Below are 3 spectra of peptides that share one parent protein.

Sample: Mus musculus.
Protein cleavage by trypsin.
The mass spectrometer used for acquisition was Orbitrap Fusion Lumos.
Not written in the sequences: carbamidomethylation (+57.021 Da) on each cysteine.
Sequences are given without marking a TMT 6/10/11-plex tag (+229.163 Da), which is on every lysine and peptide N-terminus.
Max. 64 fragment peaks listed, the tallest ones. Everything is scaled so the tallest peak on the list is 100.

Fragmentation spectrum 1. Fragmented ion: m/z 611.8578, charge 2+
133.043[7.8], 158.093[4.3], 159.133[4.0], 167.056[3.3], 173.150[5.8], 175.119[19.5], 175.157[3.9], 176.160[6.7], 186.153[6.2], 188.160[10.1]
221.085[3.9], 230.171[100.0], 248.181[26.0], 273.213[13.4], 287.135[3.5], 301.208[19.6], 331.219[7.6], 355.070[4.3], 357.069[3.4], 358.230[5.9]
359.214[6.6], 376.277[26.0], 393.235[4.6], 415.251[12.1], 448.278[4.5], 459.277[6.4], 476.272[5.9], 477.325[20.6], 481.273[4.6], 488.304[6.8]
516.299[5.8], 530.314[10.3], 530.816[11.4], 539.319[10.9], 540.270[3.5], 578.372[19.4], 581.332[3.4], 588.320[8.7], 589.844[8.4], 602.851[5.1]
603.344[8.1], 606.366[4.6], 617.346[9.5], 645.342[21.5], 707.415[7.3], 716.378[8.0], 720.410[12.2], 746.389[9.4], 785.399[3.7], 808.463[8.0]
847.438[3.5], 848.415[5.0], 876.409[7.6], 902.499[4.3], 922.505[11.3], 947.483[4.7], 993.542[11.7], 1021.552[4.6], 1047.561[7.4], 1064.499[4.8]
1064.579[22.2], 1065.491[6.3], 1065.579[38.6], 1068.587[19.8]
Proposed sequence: ANTETTK, probability 0.99
Fragment annotation:
376.277 y1 +K
477.325 y2 +T
578.372 y3 +T
707.415 y4 +E
808.463 y5 +T
922.505 y6 +N
301.208 b1 +A
415.251 b2 +N
516.299 b3 +T
645.342 b4 +E
746.389 b5 +T
847.438 b6 +T
273.213 a1
488.304 a3
617.346 a4
602.851 precursor-H2O 2+
603.344 precursor-NH3 2+
230.171 intact tag

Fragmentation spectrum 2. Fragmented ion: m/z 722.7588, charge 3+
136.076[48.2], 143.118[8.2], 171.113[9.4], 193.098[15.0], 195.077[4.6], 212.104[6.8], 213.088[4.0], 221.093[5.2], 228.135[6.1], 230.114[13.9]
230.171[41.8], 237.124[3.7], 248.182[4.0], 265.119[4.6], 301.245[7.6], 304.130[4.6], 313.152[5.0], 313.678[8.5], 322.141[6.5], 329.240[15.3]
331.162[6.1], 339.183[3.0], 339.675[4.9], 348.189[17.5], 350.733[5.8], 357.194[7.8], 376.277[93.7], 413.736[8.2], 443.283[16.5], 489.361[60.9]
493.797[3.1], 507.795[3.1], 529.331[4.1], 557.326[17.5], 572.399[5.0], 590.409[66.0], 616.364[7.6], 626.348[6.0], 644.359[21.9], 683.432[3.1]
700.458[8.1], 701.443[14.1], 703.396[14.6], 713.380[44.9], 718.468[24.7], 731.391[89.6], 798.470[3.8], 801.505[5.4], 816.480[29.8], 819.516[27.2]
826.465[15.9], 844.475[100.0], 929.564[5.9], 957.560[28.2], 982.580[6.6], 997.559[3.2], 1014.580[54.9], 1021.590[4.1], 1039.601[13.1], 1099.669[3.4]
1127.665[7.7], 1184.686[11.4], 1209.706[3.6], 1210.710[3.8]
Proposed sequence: VNNSSLIGLGYTQTLK, probability 0.99
Fragment annotation:
376.277 y1 +K
489.361 y2 +L
590.409 y3 +T
718.468 y4 +Q
819.516 y5 +T
982.580 y6 +Y
1039.601 y7 +G
1209.706 y9 +GL
329.240 b1 +V
443.283 b2 +N
557.326 b3 +N
644.359 b4 +S
731.391 b5 +S
844.475 b6 +L
957.560 b7 +I
1014.580 b8 +G
1127.665 b9 +L
1184.686 b10 +G
572.399 y3-H2O
700.458 y4-H2O
701.443 y4-NH3
350.733 y4-H2O 2+
801.505 y5-H2O
1021.590 y7-H2O
626.348 b4-H2O
713.380 b5-H2O
826.465 b6-H2O
997.559 b8-NH3
301.245 a1
529.331 a3
616.364 a4
703.396 a5
816.480 a6
929.564 a7
1099.669 a9
143.118 IG-CO internal
171.113 IG internal
193.098 GY-CO internal
212.104 TQ-H2O internal
221.093 GY internal
228.135 GLG internal
230.114 TQ internal
237.124 YT-CO internal
265.119 YT internal
304.130 GYT-H2O internal
313.152 TQT-H2O internal
322.141 GYT internal
331.162 TQT internal
136.076 immonium Y
230.171 intact tag
1210.710 y9 isotope

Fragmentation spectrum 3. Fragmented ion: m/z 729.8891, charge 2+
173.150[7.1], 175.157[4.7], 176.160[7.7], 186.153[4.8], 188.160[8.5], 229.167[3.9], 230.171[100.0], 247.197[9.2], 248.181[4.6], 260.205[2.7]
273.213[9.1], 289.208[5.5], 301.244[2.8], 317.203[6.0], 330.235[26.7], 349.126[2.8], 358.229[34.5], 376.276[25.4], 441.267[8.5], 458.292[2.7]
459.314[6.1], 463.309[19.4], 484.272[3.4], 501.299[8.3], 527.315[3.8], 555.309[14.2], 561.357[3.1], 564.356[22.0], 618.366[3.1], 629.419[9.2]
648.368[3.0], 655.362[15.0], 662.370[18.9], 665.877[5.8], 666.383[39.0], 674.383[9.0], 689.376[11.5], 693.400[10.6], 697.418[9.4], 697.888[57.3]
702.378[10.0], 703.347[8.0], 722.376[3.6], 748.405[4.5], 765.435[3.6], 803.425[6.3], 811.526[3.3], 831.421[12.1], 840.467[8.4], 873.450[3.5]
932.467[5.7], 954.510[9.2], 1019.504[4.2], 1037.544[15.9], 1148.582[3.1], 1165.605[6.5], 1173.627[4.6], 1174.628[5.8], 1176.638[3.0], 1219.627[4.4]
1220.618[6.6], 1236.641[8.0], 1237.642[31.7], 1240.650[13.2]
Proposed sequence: QM(+15.99)NFETSK, probability 0.99
Fragment annotation:
376.276 y1 +K
463.309 y2 +S
564.356 y3 +T
693.400 y4 +E
840.467 y5 +F
954.510 y6 +N
358.229 b1 +Q
1037.544 y7-CH4SO
441.267 b2-CH4SO
555.309 b3-CH4SO
702.378 b4-CH4SO
831.421 b5-CH4SO
932.467 b6-CH4SO
1019.504 b7-CH4SO
330.235 a1
697.888 precursor-CH4SO 2+
230.171 intact tag

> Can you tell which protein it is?
Non-selective voltage-gated ion channel VDAC1 (Vdac1, Q60932).

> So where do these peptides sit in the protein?
ANTETTK (60-66), QMNFETSK (167-174), VNNSSLIGLGYTQTLK (250-265).

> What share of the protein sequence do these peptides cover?
31/296 residues (10%).